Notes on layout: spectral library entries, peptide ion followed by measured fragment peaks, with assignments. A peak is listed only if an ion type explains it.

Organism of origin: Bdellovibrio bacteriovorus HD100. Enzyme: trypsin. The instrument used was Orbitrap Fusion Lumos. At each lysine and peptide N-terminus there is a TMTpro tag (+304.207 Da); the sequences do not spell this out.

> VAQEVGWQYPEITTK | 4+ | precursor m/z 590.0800
159.09;217 <imm(W)>
305.21;254 <tag ion>
404.28;264 <b1+>
451.32;999 <y1+>
475.32;355 <b2+>
552.37;412 <y2+>
603.38;214 <b3+>
653.41;390 <y3+>
732.42;516 <b4+>
888.51;131 <b6+>
1074.58;130 <b7+>
Confidence: high, 99%

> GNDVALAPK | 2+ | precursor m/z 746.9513
305.21;71 <tag ion>
362.24;37 <b1+>
451.32;113 <y1+>
476.28;32 <b2+>
548.37;999 <y2+>
591.30;412 <b3+>
601.40;22 <y3-H2O+>
619.41;269 <y3+>
662.38;33 <a4+>
690.37;247 <b4+>
732.49;99 <y4+>
733.41;37 <a5+>
737.95;37 <precursor-H2O++>
738.44;34 <precursor-NH3++>
761.41;414 <b5+>
803.53;108 <y5+>
846.50;69 <a6+>
874.49;454 <b6+>
902.60;73 <y6+>
917.54;36 <a7+>
928.51;16 <b7-NH3+>
945.53;511 <b7+>
Confidence: high, 99%

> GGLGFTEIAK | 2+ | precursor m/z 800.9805
305.22;483 <tag ion>
362.24;178 <b1+>
419.26;248 <b2+>
451.32;809 <y1+>
504.35;190 <a3+>
522.36;663 <y2+>
532.34;436 <b3+>
589.36;366 <b4+>
635.44;304 <y3+>
736.43;342 <b5+>
791.98;289 <precursor-H2O++>
837.48;281 <b6+>
865.53;357 <y5+>
966.52;999 <b7+>
1069.62;176 <y7+>
1079.60;497 <b8+>
1150.65;652 <b9+>
Confidence: high, 99%

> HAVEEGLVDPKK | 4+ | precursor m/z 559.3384
221.64;393 <b1++>
257.16;413 <b2++>
298.10;64 <internal EEG-H2O>
305.21;56 <tag ion>
306.69;185 <b3++>
316.11;99 <internal EEG>
327.56;74 <y3+++>
371.21;314 <b4++>
414.28;90 <a1+>
435.73;150 <b5++>
442.27;516 <b1+>
451.32;176 <y1+>
464.25;508 <b6++>
490.84;999 <y3++>
513.31;471 <b2+>
530.36;37 <internal PK>
548.35;345 <y4++>
584.38;38 <a3+>
597.89;208 <y5++>
612.38;198 <b3+>
654.43;47 <y6++>
682.94;115 <y7++>
741.42;76 <b4+>
747.46;43 <y8++>
747.96;56 <y8++ isotope>
811.98;47 <y9++>
927.48;92 <b6+>
980.67;50 <y3+>
Confidence: high, 99%

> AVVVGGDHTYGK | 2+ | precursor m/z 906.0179
305.21;154 <tag ion>
348.25;144 <a1+>
376.25;839 <b1+>
451.32;281 <y1+>
475.32;999 <b2+>
508.34;576 <y2+>
561.81;99 <b9-H2O++>
574.39;855 <b3+>
671.40;617 <y3+>
673.46;669 <b4+>
730.48;147 <b5+>
772.45;544 <y4+>
897.01;626 <precursor-H2O++>
902.52;712 <b7+>
909.51;875 <y5+>
1039.58;403 <b8+>
1081.56;165 <y7+>
1112.63;116 <a9+>
1120.57;101 <y8-H2O+>
1122.62;108 <b9-H2O+>
1138.58;766 <y8+>
1140.63;268 <b9+>
1237.65;501 <y9+>
1303.69;219 <b10+>
1336.72;350 <y10+>
1435.77;199 <y11+>
Confidence: high, 99%